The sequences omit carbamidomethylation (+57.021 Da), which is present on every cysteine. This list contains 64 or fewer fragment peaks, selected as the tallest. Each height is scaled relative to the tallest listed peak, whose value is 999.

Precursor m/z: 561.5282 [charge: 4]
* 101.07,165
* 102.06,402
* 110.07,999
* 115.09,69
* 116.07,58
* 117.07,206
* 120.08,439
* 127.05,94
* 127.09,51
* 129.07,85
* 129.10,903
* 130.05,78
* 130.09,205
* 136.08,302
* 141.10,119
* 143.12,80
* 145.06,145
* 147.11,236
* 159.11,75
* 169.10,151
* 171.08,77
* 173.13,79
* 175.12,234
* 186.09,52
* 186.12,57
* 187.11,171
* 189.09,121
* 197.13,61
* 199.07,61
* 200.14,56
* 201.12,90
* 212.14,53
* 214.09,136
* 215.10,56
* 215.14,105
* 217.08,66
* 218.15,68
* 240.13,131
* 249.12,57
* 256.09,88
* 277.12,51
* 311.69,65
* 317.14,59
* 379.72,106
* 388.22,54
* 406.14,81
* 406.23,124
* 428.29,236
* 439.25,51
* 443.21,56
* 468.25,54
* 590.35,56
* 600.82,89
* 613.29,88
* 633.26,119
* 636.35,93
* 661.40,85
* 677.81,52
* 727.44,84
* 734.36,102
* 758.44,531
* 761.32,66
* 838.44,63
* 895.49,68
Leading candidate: GSEFM(+15.99)FEKAPAHHPAAISTAK, probability 0.99
Modified residues: oxidation on M5
Molecular formula: C100H151N27O30S
Error: -0.2 ppm
Cleavages seen: 11 of 20
Neutral mass: 2242.084 Da
Identified fragments:
* 101.07,165 "n/a"
* 102.06,402 "immonium E"
* 110.07,999 "immonium H"
* 115.09,69 "n/a"
* 116.07,58 "n/a"
* 117.07,206 "a2"
* 120.08,439 "immonium F"
* 127.05,94 "b2-18"
* 127.09,51 "n/a"
* 129.07,85 "n/a"
* 129.10,903 "y1-18"
* 130.05,78 "n/a"
* 130.09,205 "y1-17"
* 136.08,302 "n/a"
* 141.10,119 "internal AP-28"
* 143.12,80 "n/a"
* 145.06,145 "b2"
* 147.11,236 "y1"
* 159.11,75 "n/a"
* 169.10,151 "internal AP"
* 171.08,77 "internal ST-18"
* 173.13,79 "n/a"
* 175.12,234 "n/a"
* 186.09,52 "n/a"
* 186.12,57 "n/a"
* 187.11,171 "n/a"
* 189.09,121 "internal ST"
* 197.13,61 "n/a"
* 199.07,61 "internal SE-18"
* 200.14,56 "y2-18"
* 201.12,90 "y2-17"
* 212.14,53 "n/a"
* 214.09,136 "n/a"
* 215.10,56 "n/a"
* 215.14,105 "n/a"
* 217.08,66 "internal SE"
* 218.15,68 "y2"
* 240.13,131 "internal APA"
* 249.12,57 "internal EF-28"
* 256.09,88 "b3-18"
* 277.12,51 "internal EF"
* 311.69,65 "n/a"
* 317.14,59 "n/a"
* 379.72,106 "y8(2+)"
* 388.22,54 "y4-18"
* 406.14,81 "n/a"
* 406.23,124 "y4"
* 428.29,236 "n/a"
* 439.25,51 "y9-18(2+)"
* 443.21,56 "internal PAHH"
* 468.25,54 "n/a"
* 590.35,56 "y6"
* 600.82,89 "y12(2+)"
* 613.29,88 "b17(3+)"
* 633.26,119 "n/a"
* 636.35,93 "y13(2+)"
* 661.40,85 "y7"
* 677.81,52 "n/a"
* 727.44,84 "n/a"
* 734.36,102 "n/a"
* 758.44,531 "y8"
* 761.32,66 "n/a"
* 838.44,63 "y16(2+)"
* 895.49,68 "y9"

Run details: Origin (species): Homo sapiens. Sample details: material: peripheral blood mononuclear cells; treatment: untreated control; extract: nuclear proteins; method: Q Exactive LC-MS/MS. Cleaved with trypsin. Precursor fragmentation: HCD.